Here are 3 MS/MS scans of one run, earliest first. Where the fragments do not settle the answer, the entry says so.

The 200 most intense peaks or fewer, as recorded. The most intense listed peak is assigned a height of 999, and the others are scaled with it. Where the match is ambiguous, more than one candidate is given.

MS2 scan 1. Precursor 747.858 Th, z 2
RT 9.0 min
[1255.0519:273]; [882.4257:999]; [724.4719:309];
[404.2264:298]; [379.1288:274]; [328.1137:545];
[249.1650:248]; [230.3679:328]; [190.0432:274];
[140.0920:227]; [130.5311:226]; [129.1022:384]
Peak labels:
y1-H2O 129.1022
Peptide call: KPC[+57.0215]DNKVYPMDK, probability 45%; alternatively another sequence or form, probability 55%

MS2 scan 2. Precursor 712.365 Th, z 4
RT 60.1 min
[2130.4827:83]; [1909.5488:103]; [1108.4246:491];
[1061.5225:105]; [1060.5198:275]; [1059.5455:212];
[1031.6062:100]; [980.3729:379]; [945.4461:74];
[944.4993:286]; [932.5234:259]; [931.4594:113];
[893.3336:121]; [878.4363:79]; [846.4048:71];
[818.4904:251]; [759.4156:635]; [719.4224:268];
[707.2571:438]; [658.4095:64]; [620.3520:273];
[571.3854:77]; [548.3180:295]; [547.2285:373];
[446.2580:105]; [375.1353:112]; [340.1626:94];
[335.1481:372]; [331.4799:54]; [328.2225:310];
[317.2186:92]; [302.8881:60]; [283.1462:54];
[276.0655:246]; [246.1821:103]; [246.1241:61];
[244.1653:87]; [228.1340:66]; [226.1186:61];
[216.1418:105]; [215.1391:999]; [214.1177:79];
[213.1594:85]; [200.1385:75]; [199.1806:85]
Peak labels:
y2 246.1821
y3 317.2186
y4 446.2580
y8 931.4594
y9 1060.5198
b2 215.1391
b3 328.2225
b2 M+1 216.1418
y9 M+1 1061.5225
Peptide call: TLLVTIRDTGSDTNNGKENEIEEAVK, probability 90%

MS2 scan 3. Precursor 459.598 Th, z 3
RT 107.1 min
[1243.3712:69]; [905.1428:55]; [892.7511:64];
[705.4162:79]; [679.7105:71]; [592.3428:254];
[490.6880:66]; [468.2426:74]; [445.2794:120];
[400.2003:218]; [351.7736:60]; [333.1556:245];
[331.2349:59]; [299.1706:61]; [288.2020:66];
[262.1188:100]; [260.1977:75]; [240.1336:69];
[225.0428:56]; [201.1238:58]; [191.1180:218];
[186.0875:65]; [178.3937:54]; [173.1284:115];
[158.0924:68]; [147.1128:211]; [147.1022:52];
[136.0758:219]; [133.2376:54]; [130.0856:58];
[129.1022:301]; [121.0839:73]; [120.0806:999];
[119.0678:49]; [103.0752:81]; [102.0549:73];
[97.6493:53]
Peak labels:
y1 147.1128
y2 260.1977
y3 331.2349
y4 445.2794
y5 592.3428
y6 705.4162
y1-H2O 129.1022
y1-NH3 130.0856
b2-H2O 240.1336
b4-H2O 468.2426
a1 102.0549
int. NA-CO 158.0924
int. SL-CO 173.1284
int. NA 186.0875
int. SL 201.1238
int. FN 262.1188
int. NAI 299.1706
int. FNA 333.1556
imm F 120.0806
imm F M+1 121.0839
Peptide call: EKIDVSLFNAIK, probability 99%

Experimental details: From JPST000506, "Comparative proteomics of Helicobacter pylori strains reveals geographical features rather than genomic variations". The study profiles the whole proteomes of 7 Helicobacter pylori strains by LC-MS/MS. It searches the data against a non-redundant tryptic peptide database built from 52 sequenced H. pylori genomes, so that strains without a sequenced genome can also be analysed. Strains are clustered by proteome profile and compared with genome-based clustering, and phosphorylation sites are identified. Sample details: organism: Helicobacter pylori. Protein digestion was performed with trypsin.